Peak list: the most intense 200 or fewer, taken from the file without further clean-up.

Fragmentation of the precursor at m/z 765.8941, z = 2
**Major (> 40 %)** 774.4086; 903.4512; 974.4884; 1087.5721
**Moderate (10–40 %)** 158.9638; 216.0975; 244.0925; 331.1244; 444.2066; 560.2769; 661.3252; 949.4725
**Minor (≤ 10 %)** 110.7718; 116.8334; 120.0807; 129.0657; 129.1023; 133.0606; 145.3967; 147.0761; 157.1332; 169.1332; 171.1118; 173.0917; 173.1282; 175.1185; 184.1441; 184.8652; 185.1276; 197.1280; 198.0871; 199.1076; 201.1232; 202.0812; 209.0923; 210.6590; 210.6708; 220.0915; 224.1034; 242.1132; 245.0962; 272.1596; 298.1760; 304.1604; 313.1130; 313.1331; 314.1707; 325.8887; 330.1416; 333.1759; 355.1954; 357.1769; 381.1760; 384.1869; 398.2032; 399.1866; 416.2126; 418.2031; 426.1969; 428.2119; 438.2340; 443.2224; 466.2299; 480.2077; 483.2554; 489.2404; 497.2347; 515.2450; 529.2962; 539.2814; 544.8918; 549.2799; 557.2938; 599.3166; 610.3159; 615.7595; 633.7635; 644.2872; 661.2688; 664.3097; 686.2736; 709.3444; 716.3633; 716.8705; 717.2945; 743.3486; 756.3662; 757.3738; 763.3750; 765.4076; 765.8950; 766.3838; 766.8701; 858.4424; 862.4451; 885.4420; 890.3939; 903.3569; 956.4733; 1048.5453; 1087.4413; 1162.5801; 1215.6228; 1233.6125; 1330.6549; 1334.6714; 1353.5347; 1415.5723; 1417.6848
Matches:
#1 ISN(deam)QLAELTAANER 99%
Monoisotopic mass: 1529.7686 Da; Bond coverage: 13 of 13; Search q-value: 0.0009; Taxon: Nitrososphaera viennensis; Measured neutral mass: 1529.774 Da
Annotated peaks: y9 at 974.4884, y10 at 1087.5721, y8 at 903.4512, y7 at 774.4086, y6 at 661.3252, internal-N(deam)Q at 244.0925, internal-SN(deam)Q at 331.1244, y5 at 560.2769, internal-N(deam)Q-CO at 216.0975, b4 at 444.2066, y1 at 175.1185, y4 at 489.2404, y12 at 1330.6549, b4-H2O at 426.1969, precursor++ at 765.8950, b2 at 201.1232, y11 at 1215.6228, a2 at 173.1282, internal-SN(deam)Q-H2O at 313.1130, y13 at 1417.6848, internal-N(deam)QL at 357.1769, y2 at 304.1604, y3 at 418.2031, a4 at 416.2126, internal-LA at 185.1276, b7 at 757.3738, y11-H2O++ at 599.3166, b5 at 557.2938, internal-N(deam)QLA at 428.2119, internal-LAE at 314.1707, b5-H2O at 539.2814, a5 at 529.2962, y8-H2O++ at 443.2224, internal-N(deam)Q 13C at 245.0962, y9-H2O at 956.4733, b6-H2O at 610.3159, y8-H2O at 885.4420, y13++ at 709.3444, internal-TA at 173.0917, internal-LA-CO at 157.1332

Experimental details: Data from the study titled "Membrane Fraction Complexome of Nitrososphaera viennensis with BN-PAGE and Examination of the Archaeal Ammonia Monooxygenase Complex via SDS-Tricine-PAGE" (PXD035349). Sample organism: Nitrososphaera viennensis EN76. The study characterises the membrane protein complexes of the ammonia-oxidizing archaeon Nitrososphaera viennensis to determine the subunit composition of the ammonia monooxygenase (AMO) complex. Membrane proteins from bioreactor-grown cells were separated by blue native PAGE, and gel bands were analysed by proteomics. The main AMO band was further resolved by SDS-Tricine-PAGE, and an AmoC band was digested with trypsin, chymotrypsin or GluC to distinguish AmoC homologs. Recorded for this sample: strain: EN76; material: membrane fraction; medium: freshwater medium with ammonium chloride and pyruvate; setting: continuous bioreactor culture; extract: n-dodecyl-beta-D-maltoside solubilised membrane proteins, gel bands. Cleaved with trypsin. Source instrument: Q Exactive HF. Fragment m/z values are singly charged equivalents where a charge could be assigned, and as recorded otherwise.